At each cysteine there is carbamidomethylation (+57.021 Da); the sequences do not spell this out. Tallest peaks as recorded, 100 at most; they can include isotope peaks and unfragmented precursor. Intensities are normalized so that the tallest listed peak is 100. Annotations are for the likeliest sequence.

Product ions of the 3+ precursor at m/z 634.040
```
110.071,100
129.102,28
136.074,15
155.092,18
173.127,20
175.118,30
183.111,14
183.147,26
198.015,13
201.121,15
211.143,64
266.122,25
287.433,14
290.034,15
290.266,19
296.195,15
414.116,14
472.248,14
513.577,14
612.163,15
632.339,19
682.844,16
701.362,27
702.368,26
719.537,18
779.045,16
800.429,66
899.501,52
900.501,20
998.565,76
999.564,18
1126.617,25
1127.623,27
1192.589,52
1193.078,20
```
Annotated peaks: 110.071 is H immonium, 173.127 is a2, 175.118 is y1, 183.111 is b2-H2O, 183.147 is internal IP-CO, 201.121 is b2, 211.143 is internal IP, 266.122 is internal HQ, 296.195 is b3-H2O, 632.339 is y12++, 701.362 is y7, 800.429 is y8, 899.501 is y9, 900.501 is y9 isotope, 998.565 is y10, 999.564 is y10 isotope, 1126.617 is y11, 1127.623 is y11 isotope
First choice: ISIPLIHQVVVAQNAAAR
How sure: fairly confident, 90%
Mods: none; Chemical formula: C85H146N26O23; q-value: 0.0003; Species: Streptomyces coelicolor

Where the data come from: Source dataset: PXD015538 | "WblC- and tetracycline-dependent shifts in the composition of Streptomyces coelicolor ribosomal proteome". This sample is of Streptomyces coelicolor A3(2) origin. Conditions of this sample: strain: A3(2); material: 70S ribosome fraction; genotype: wild type; treatment: untreated. The protease used was trypsin. Acquisition details: instrument Q Exactive, fragmentation HCD.